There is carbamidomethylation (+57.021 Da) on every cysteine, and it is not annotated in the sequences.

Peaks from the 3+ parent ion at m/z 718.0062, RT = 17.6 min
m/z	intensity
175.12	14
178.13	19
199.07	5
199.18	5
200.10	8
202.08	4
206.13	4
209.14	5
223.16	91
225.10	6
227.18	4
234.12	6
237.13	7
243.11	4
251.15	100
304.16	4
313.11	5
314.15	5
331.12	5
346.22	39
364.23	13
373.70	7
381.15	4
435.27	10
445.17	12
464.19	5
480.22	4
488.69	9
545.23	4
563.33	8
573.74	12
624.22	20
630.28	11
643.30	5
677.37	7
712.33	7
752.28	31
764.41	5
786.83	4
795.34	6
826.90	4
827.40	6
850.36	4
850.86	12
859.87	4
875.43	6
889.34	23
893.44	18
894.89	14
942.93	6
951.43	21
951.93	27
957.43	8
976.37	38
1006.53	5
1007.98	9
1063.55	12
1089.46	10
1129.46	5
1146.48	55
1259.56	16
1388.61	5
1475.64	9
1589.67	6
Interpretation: HLLAQNSEIGLSHQCCER (0.99)
Calculated mass: 2150.9950 Da
Error: +0.8 ppm
Matched intensity: 91%
Source protein: Histidine ammonia-lyase (hutH, B6ERX8)
Position in protein: 259-276
Stretches of unproven order: none
Matched peaks: y(1) (175.12); internal LL-28 (199.18); internal AQ (200.10); internal NS (202.08); a(2) (223.16); internal SH (225.10); internal LL (227.18); internal QN (243.11); b(2) (251.15); y(2) (304.16); internal NSE-18 (313.11); internal AQN (314.15); internal NSE (331.12); b(3)-18 (346.22); b(3) (364.23); b(7)-18^2 (373.70); b(4) (435.27); y(6)^2 (445.17); y(3) (464.19); y(7)^2 (488.69); y(8)^2 (545.23); b(5) (563.33); y(9)^2 (573.74); y(4) (624.22); y(10)^2 (630.28); b(6) (677.37); prec-17^3 (712.33); y(5) (752.28); b(7) (764.41); y(13)-17^2 (786.83); y(13)^2 (795.34); y(14)-18^2 (850.36); y(14)-17^2 (850.86); b(8)-18 (875.43); y(6) (889.34); b(8) (893.44); y(15)^2 (894.89); y(16)-17^2 (942.93); y(16)^2 (951.43); y(16)^2 M+1 (951.93); y(7) (976.37); b(9) (1006.53); y(17)^2 (1007.98); b(10) (1063.55); y(8) (1089.46); y(9)-17 (1129.46); y(9) (1146.48); y(10) (1259.56); y(11) (1388.61); y(12) (1475.64); y(13) (1589.67)

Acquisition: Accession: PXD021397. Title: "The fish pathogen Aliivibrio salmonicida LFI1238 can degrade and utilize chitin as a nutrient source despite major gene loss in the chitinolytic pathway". Biological source: Aliivibrio salmonicida LFI1238. Recorded for this sample: strain: LFI1238; medium: minimal medium with 1% beta-chitin as sole carbon source; time: mid-exponential phase. Protein cleavage by trypsin. For these measurements the instrument was Q Exactive and fragmentation was done by HCD.